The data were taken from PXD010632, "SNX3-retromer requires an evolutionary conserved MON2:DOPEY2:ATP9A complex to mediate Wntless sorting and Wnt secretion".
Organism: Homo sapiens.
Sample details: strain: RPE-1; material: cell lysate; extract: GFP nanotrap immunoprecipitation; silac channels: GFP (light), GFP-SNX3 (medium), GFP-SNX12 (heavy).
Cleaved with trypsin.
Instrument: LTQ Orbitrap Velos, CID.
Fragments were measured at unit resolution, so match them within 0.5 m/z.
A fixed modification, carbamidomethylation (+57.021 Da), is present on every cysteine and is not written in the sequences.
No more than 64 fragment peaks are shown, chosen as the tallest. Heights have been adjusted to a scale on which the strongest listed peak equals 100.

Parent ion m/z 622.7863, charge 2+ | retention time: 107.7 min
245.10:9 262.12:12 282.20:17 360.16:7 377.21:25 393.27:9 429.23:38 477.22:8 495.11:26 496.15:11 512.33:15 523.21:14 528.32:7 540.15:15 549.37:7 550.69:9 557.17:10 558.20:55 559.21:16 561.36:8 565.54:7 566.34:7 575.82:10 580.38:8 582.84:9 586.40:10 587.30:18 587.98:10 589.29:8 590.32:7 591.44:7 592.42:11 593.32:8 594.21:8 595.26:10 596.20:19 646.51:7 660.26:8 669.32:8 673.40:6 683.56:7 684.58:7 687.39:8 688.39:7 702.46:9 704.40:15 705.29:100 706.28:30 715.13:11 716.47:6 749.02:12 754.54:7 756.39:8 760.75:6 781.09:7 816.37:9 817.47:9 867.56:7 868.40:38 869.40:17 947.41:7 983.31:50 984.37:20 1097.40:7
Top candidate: FNDYFEFPR(+10), probability 0.99
Backbone bonds with an ion: 7 of 8
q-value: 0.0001
Annotation:
245.10 9 b2-NH3
262.12 12 b2
282.20 17 y2
360.16 7 b3-NH3
377.21 25 b3
393.27 9 ?
429.23 38 y3
477.22 8 ?
495.11 26 ?
496.15 11 ?
512.33 15 ?
523.21 14 b4-NH3
528.32 7 ?
540.15 15 b4
549.37 7 y8 2+
550.69 9 ?
557.17 10 ?
558.20 55 y4
559.21 16 y4 M+1
561.36 8 ?
565.54 7 ?
566.34 7 ?
575.82 10 ?
580.38 8 ?
582.84 9 ?
586.40 10 ?
587.30 18 ?
587.98 10 ?
589.29 8 ?
590.32 7 ?
591.44 7 ?
592.42 11 ?
593.32 8 ?
594.21 8 ?
595.26 10 ?
596.20 19 ?
646.51 7 ?
660.26 8 ?
669.32 8 b5-H2O
673.40 6 ?
683.56 7 ?
684.58 7 ?
687.39 8 ?
688.39 7 ?
702.46 9 ?
704.40 15 ?
705.29 100 y5
706.28 30 y5 M+1
715.13 11 ?
716.47 6 ?
749.02 12 ?
754.54 7 ?
756.39 8 ?
760.75 6 ?
781.09 7 ?
816.37 9 b6
817.47 9 ?
867.56 7 ?
868.40 38 y6
869.40 17 y6 M+1
947.41 7 ?
983.31 50 y7
984.37 20 y7 M+1
1097.40 7 y8